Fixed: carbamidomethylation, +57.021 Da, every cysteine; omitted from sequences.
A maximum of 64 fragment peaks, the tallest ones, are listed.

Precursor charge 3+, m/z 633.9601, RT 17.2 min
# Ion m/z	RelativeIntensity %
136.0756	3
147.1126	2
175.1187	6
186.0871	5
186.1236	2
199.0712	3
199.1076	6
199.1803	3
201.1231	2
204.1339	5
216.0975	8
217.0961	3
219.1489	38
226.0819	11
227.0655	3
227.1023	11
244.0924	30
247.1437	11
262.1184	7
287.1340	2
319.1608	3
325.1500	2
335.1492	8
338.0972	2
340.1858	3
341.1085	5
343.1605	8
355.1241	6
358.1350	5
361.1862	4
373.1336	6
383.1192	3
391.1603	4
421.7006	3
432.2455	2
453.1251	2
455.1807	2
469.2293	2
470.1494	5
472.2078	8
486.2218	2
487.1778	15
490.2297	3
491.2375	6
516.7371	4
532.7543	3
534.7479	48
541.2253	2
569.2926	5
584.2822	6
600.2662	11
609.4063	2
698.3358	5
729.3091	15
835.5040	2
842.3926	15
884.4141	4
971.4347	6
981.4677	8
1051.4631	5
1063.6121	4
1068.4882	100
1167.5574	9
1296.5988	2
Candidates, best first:
* VFNENEVPEIEQHCR, probability 0.99
Modifications: only the fixed ones
Theoretical neutral mass: 1898.8581 Da
Mass error: +0.2 ppm
Intensity explained: 81%
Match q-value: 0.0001
Protein match: Tryptophan--tRNA ligase (trpS, A3DD92)
Position in protein: 246-260
Protein's organism: Acetivibrio thermocellus
Order not fixed by the main ion series: V1-F2
Assignments:
y1 175.1187
y2 335.1492
y3 472.2078
y4 600.2662
y5 729.3091
y6 842.3926
y6^2 421.7006
y7 971.4347
y7^2 486.2218
y8 1068.4882
y8^2 534.7479
y9 1167.5574
y9^2 584.2822
y10 1296.5988
b2 247.1437
b3 361.1862
b4 490.2297
y3-NH3 455.1807
y8-NH3 1051.4631
a2 219.1489
int. PE-CO 199.1076
int. NE-CO 216.0975
int. NE-H2O 226.0819
int. PE 227.1023
int. NE 244.0924
int. FN 262.1184
int. NEV-H2O 325.1500
int. PEI 340.1858
int. NEV 343.1605
int. ENE-H2O 355.1241
int. NEN 358.1350
int. ENE 373.1336
int. FNE 391.1603
int. PEIE 469.2293
int. NENE 487.1778
Looks chimeric with: ANTPWEWHAR (2+), giving b2 186.0871, b3 287.1340, y4 569.2926, y5 698.3358, y6 884.4141, y7 981.4677

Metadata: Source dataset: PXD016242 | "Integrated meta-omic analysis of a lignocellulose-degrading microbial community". Recorded for this sample: organism: SEM1b microbial consortium (Ruminiclostridium thermocellum, Coprothermobacter proteolyticus, Methanothermobacter thermautotrophicus and others); material: cells from culture; medium: spruce cellulose medium; time: 13 h. enzyme=trypsin. Run on Q Exactive, fragmented with HCD.